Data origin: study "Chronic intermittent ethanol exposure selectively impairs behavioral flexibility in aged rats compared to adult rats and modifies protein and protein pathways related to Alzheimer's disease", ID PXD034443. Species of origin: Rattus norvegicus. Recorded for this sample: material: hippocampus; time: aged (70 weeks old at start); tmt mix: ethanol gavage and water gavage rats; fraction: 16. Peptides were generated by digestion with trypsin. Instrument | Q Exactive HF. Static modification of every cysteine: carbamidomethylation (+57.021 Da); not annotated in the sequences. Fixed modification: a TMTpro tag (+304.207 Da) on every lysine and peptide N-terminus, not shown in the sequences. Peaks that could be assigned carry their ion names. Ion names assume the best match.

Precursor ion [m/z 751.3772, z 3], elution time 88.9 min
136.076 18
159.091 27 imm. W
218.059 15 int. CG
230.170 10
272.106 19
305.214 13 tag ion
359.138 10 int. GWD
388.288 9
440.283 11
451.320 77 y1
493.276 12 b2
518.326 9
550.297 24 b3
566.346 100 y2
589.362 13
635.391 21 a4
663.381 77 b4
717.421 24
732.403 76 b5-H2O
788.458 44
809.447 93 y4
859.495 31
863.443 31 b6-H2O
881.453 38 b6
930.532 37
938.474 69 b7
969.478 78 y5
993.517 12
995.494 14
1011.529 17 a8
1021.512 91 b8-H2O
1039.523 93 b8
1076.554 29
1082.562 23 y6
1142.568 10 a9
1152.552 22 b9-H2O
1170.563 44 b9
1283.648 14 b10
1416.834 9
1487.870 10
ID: GMGLSMGTMICGWDK
How sure: secure
Modifications: only the fixed ones
Elemental formula: C84[13C]14H160N20[15N]4O27S4
Intensity explained: 78%
Cleavages seen: 11 of 14
Taxon: Rattus norvegicus
Observed mass: 2251.110 Da
Order not fixed by the main ion series: G1-M2, S5-M6, G12-W13